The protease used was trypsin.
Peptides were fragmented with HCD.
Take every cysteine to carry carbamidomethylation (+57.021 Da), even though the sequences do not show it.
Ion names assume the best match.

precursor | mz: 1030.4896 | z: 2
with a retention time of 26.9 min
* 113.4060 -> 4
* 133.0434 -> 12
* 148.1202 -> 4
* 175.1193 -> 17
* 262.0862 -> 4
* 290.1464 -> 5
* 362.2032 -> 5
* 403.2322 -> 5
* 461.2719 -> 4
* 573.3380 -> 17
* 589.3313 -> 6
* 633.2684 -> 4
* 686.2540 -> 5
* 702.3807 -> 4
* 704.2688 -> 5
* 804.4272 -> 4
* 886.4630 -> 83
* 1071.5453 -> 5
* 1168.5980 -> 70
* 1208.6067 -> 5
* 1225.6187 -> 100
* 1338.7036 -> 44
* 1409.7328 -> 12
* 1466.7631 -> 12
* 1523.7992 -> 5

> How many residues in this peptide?
Residue count: 21.

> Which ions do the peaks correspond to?
1225.62 (y12), 886.46 (y8), 1168.60 (y11), 1338.70 (y13), 573.34 (y5), 175.12 (y1), 1409.73 (y14), 1466.76 (y15), 133.04 (C(cam) immonium), 1071.55 (y10), 704.27 (b8-H2O), 290.15 (y2), 403.23 (y3), 262.09 (int. TC), 702.38 (y6)

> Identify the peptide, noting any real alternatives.
TTCSSGGALGPGQPSEGLLDR 0.99

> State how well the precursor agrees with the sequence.
Computed m/z 1030.4893, giving +0.3 ppm error.

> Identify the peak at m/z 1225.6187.
Ion: y12. m/z: 1225.6187. Corresponds to the last 12 residues (GPGQPSEGLLDR), charge 1+.